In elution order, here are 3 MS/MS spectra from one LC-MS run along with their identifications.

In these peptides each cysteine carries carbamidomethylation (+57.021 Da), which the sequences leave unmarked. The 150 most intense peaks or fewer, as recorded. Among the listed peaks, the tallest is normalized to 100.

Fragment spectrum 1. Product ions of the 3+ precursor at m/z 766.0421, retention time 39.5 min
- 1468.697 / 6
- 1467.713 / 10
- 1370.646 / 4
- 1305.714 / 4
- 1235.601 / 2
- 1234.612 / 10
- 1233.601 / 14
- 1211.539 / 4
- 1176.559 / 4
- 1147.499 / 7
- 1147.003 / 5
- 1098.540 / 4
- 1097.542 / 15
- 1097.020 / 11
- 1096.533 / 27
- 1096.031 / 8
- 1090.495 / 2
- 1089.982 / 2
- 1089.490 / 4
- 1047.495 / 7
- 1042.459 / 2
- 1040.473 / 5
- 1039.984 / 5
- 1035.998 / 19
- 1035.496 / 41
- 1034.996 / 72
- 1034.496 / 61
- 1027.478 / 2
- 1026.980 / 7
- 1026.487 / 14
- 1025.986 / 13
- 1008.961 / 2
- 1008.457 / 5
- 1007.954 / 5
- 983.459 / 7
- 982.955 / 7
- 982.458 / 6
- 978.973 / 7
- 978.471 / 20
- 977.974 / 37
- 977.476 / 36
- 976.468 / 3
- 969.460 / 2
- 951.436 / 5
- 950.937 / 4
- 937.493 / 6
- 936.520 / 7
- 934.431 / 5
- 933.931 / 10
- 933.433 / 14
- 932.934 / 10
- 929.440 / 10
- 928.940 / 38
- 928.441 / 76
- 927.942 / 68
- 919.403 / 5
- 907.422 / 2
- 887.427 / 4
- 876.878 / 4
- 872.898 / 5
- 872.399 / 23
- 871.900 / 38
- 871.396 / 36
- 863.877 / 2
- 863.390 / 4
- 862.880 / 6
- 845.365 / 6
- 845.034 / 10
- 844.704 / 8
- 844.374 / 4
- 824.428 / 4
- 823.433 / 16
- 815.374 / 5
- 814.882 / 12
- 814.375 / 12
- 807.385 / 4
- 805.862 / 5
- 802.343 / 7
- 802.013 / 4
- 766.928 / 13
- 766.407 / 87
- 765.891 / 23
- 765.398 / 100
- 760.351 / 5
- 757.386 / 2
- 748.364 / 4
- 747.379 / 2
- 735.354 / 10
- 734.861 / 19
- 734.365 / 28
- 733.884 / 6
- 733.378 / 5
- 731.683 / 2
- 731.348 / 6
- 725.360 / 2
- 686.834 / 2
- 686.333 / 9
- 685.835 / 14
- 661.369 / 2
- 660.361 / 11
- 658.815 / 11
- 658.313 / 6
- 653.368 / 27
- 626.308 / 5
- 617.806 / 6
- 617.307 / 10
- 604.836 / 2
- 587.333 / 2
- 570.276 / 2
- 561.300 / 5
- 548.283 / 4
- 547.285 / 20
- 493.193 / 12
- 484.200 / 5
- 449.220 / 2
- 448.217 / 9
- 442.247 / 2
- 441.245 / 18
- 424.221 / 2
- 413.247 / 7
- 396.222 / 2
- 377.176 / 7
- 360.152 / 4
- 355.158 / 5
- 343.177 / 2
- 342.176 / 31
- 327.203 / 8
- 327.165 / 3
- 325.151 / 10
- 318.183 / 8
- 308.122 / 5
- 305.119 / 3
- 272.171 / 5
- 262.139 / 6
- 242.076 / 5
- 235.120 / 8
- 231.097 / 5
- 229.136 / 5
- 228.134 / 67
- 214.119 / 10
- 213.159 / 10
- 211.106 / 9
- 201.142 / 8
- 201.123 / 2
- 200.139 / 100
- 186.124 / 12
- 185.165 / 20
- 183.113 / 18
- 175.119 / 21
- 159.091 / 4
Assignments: 175.119 (y1); 377.176 (y3); 547.285 (y5); 660.361 (y6); 823.433 (y7); 936.520 (y8); 1096.533 (y9); 1233.601 (y10); 617.307 (y10(2+)); 1370.646 (y11); 685.835 (y11(2+)); 1467.713 (y12); 734.365 (y12(2+)); 814.375 (y13(2+)); 871.396 (y14(2+)); 927.942 (y15(2+)); 977.476 (y16(2+)); 1034.496 (y17(2+)); 228.134 (b2); 342.176 (b3); 441.245 (b4); 360.152 (y3-17); 725.360 (y12-18(2+)); 805.862 (y13-17(2+)); 862.880 (y14-17(2+)); 1025.986 (y17-17(2+)); 211.106 (b2-17); 325.151 (b3-17); 424.221 (b4-17); 200.139 (a2); 183.113 (IS-18 internal); 185.165 (VL-28 internal); 186.124 (NV-28 internal); 201.123 (IS internal); 213.159 (VL internal); 214.119 (NV internal); 235.120 (PH internal); 327.203 (LNV internal); 201.142 (a2 M+1); 229.136 (b2 M+1); 343.177 (b3 M+1); 442.247 (b4 M+1); 548.283 (y5 M+1); 617.806 (y10(2+) M+1); 661.369 (y6 M+1); 686.333 (y11(2+) M+1); 686.834 (y11(2+) M+2); 734.861 (y12(2+) M+1); 814.882 (y13(2+) M+1); 871.900 (y14(2+) M+1); 872.399 (y14(2+) M+2); 872.898 (y14(2+) M+3); 928.441 (y15(2+) M+1); 928.940 (y15(2+) M+2); 929.440 (y15(2+) M+3); 977.974 (y16(2+) M+1); 978.471 (y16(2+) M+2); 978.973 (y16(2+) M+3); 1026.487 (y17-17(2+) M+1); 1026.980 (y17-17(2+) M+2); 1027.478 (y17-17(2+) M+3); 1034.996 (y17(2+) M+1); 1035.496 (y17(2+) M+2); 1035.998 (y17(2+) M+3); 1097.542 (y9 M+1); 1098.540 (y9 M+2); 1234.612 (y10 M+1)
Match: NLNVLNCPHHCIYIGISDR selected as M+1
Confidence in the match: 0.99
Formula: C98H155N31O29S2; Cleavages seen: 15 of 18; Precursor neutral mass: 2295.104 Da (M+1 peak); Order taken from the database: N1-L2, G15-I16, S17-D18

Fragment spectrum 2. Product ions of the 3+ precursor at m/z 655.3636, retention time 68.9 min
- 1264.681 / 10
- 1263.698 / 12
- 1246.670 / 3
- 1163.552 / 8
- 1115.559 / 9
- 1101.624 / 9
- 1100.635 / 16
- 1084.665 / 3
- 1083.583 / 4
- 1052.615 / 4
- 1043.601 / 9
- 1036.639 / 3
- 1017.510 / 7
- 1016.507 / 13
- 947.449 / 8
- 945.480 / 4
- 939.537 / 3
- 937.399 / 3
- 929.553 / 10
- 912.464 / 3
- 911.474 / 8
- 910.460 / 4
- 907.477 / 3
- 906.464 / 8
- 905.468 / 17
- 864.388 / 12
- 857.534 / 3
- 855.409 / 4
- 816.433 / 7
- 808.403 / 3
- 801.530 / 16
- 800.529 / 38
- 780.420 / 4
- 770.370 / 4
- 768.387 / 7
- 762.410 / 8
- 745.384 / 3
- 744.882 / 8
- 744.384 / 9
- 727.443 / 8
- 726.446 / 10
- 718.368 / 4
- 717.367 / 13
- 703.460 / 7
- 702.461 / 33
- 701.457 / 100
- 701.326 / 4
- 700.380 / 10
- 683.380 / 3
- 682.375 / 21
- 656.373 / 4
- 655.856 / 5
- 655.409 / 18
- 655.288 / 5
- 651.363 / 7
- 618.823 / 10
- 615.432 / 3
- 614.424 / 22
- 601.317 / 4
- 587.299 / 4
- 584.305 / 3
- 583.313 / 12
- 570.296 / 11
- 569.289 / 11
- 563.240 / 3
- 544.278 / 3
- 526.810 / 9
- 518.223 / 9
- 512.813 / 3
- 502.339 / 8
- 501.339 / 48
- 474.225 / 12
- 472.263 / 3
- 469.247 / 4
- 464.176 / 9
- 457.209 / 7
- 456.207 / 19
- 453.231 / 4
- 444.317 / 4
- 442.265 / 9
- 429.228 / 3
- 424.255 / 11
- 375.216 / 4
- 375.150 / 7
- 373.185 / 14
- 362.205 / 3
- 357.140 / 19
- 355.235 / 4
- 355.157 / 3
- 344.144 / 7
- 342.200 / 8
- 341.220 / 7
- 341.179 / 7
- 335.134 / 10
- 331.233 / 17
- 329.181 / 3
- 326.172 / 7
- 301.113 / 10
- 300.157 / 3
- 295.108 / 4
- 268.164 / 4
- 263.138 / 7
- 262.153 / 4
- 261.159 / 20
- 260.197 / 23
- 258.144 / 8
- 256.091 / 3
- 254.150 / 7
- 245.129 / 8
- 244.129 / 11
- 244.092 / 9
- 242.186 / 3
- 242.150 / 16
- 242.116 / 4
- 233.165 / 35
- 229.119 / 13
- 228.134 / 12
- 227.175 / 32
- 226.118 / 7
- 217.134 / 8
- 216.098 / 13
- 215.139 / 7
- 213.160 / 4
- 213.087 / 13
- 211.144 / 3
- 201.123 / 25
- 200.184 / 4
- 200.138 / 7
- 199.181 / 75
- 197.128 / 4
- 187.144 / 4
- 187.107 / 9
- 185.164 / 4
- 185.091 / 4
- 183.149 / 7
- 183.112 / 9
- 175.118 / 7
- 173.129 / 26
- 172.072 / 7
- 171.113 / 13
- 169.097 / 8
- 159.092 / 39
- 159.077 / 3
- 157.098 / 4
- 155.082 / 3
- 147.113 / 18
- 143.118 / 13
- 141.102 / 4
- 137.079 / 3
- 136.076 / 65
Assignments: 147.113 (y1); 260.197 (y2); 331.233 (y3); 444.317 (y4); 501.339 (y5); 614.424 (y6); 701.457 (y7); 800.529 (y8); 929.553 (y9); 1043.601 (y10); 1100.635 (y11); 1263.698 (y12); 227.175 (b2); 342.200 (b3); 429.228 (b4); 601.317 (b6); 700.380 (b7); 1163.552 (b11); 242.186 (y2-18); 1083.583 (y11-17); 1246.670 (y12-17); 583.313 (b6-18); 682.375 (b7-18); 1016.507 (b10-18); 199.181 (a2); 143.118 (IG-28 internal); 159.077 (SA internal); 169.097 (VS-18 internal); 171.113 (IG internal); 172.072 (GN internal); 173.129 (TV-28 internal); 183.112 (TV-18 internal); 187.107 (VS internal); 201.123 (TV internal); 216.098 (NE-28 internal); 229.119 (ID internal); 242.150 (GLA internal); 244.092 (NE internal); 258.144 (SIG internal); 263.138 (VY internal); 301.113 (GNE internal); 335.134 (YGN internal); 355.235 (IGLA internal); 375.150 (DSAT internal); 464.176 (YGNE internal); 136.076 (immonium Y); 137.079 (immonium Y M+1); 200.184 (a2 M+1); 502.339 (y5 M+1); 615.432 (y6 M+1); 683.380 (b7-18 M+1); 702.461 (y7 M+1); 703.460 (y7 M+2); 801.530 (y8 M+1); 1017.510 (b10-18 M+1)
Match: LIDSATVYGNEVSIGLALK selected as M+1
Confidence in the match: 0.99
Formula: C88H147N21O29; Cleavages seen: 16 of 18; Precursor neutral mass: 1963.069 Da (M+1 peak); Order taken from the database: A5-T6

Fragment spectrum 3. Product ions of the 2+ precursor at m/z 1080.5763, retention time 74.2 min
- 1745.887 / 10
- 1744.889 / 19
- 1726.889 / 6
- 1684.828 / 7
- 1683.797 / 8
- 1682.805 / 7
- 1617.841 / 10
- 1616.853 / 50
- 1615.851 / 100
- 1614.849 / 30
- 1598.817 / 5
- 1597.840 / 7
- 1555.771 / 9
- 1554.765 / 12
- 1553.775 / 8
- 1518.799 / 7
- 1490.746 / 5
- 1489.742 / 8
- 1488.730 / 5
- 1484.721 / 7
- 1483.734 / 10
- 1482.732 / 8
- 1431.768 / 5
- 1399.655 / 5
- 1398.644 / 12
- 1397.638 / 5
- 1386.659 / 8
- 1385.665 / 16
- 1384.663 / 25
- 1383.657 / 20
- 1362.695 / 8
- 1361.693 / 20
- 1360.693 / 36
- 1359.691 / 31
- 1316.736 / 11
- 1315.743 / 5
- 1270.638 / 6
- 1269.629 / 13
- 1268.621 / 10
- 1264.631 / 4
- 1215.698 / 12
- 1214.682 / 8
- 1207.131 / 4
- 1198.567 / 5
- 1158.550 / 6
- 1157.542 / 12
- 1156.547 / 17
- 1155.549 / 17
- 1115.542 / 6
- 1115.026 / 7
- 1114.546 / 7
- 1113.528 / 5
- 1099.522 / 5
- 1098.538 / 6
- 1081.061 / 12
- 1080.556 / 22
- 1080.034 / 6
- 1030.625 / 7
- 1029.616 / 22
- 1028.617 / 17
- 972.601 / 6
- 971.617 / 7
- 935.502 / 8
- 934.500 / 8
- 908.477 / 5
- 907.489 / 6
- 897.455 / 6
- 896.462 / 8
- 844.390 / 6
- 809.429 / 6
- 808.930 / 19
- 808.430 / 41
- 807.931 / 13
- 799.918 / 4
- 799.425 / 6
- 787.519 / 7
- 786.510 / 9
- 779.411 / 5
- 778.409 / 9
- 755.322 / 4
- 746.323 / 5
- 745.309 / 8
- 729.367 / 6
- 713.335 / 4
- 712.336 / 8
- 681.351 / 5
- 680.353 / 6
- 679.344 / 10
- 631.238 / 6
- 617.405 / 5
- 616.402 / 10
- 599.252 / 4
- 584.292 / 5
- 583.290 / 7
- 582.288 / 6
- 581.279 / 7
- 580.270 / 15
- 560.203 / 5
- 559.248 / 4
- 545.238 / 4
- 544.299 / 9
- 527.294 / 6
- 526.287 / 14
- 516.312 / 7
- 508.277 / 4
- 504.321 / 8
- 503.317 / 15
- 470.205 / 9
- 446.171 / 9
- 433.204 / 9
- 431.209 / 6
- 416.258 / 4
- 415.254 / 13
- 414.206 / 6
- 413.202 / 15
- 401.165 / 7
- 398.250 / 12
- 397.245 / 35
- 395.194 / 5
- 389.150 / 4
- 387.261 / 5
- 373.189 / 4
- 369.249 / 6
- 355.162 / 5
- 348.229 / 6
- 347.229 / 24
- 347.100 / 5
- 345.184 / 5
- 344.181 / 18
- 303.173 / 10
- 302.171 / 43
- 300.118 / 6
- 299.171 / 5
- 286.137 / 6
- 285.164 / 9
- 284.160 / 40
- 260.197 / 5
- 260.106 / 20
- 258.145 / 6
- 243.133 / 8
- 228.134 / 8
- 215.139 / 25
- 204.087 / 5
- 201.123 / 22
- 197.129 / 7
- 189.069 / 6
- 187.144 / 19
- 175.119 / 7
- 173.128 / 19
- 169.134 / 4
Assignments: 260.197 (y2); 347.229 (y3); 503.317 (y5); 616.402 (y6); 786.510 (y8); 1028.617 (y11); 1214.682 (y12); 1315.743 (y13); 1614.849 (y16); 807.931 (y16(2+)); 201.123 (b2); 302.171 (b3); 415.254 (b4); 544.299 (b5); 1597.840 (y16-17); 799.425 (y16-17(2+)); 284.160 (b3-18); 397.245 (b4-18); 526.287 (b5-18); 173.128 (a2); 387.261 (a4); 299.171 (QGL internal); 300.118 (PSD internal); 344.181 (TIE internal); 401.165 (PSDT internal); 285.164 (b3-18 M+1); 303.173 (b3 M+1); 345.184 (TIE internal M+1); 348.229 (y3 M+1); 398.250 (b4-18 M+1); 416.258 (b4 M+1); 504.321 (y5 M+1); 527.294 (b5-18 M+1); 617.405 (y6 M+1); 787.519 (y8 M+1); 808.430 (y16(2+) M+1); 808.930 (y16(2+) M+2); 809.429 (y16(2+) M+3); 1029.616 (y11 M+1); 1030.625 (y11 M+2); 1316.736 (y13 M+1); 1615.851 (y16 M+1); 1616.853 (y16 M+2)
Match: SITIEPSDTWGGQGLLGVSIK selected as M+2
Confidence in the match: 0.99
Formula: C96H156N24O32; Cleavages seen: 12 of 20; Precursor neutral mass: 2159.138 Da (M+2 peak); Order taken from the database: S1-I2, P6-D8, G11-Q13, G14-L15, G17-V18, I20-K21

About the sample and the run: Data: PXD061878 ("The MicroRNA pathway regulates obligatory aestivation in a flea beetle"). organism=Psylliodes chrysocephalus. The study asks whether the microRNA pathway regulates obligatory summer dormancy (aestivation) in the cabbage stem flea beetle. Female adults fed dsRNA against Dicer-1 and Drosha, or control dsRNA against GFP, were sampled before aestivation (5 days) and during aestivation (15 days), with controls also at 30 days. Whole-body proteomes were compared by label-free quantification. The sample: material: whole body, adult females (pool of 4). The proteins were cleaved with trypsin. Spectra from Q Exactive, fragmentation method HCD.